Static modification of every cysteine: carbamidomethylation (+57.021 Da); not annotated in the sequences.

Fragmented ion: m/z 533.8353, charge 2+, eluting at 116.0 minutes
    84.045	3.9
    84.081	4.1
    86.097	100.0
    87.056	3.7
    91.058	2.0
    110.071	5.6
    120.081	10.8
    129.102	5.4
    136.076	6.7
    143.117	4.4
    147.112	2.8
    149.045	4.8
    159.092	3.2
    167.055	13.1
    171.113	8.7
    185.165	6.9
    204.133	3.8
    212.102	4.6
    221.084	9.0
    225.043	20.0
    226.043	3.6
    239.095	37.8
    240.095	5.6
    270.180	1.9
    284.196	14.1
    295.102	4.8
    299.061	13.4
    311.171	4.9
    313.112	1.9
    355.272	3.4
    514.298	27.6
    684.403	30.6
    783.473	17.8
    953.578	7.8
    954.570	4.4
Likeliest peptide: IGIVGLPNVGK
P(correct): 99%
Mods: none | Molecular formula: C49H87N13O13 | Calculated mass: 1065.6546 Da | Error: +1.3 ppm | Matched intensity: 60% | Bond coverage: 7 of 10 | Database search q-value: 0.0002 | Protein match: Obg-like ATPase 1 (OLA1, Q9NTK5) | Precursor neutral mass: 1065.656 Da | Order not fixed by the main ion series: G5-L6, P7-V9
Annotation: 84.081 (imm(K-17)) | 86.097 (imm(L/I)) | 87.056 (imm(N)) | 129.102 (y1-18) | 143.117 (a2) | 147.112 (y1) | 171.113 (b2) | 204.133 (y2) | 212.102 (int PN) | 270.180 (int GIV) | 284.196 (b3) | 311.171 (int PNV) | 514.298 (y5) | 684.403 (y7) | 783.473 (y8) | 953.578 (y10)

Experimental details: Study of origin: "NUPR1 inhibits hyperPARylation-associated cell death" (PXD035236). This one is from Homo sapiens. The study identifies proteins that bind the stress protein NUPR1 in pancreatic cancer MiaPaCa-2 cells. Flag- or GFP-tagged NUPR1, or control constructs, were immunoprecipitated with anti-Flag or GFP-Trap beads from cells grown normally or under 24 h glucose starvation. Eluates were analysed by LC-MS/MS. Sample conditions: strain: MiaPaCa-2; material: cell lysate immunoprecipitate; genotype: GFP-NUPR1 overexpression; treatment: control (complete DMEM); time: 24 h; extract: anti-GFP immunoprecipitation (GFP-Trap). Digestion protease: trypsin. Fragmentation by HCD; spectra measured on Q Exactive Plus.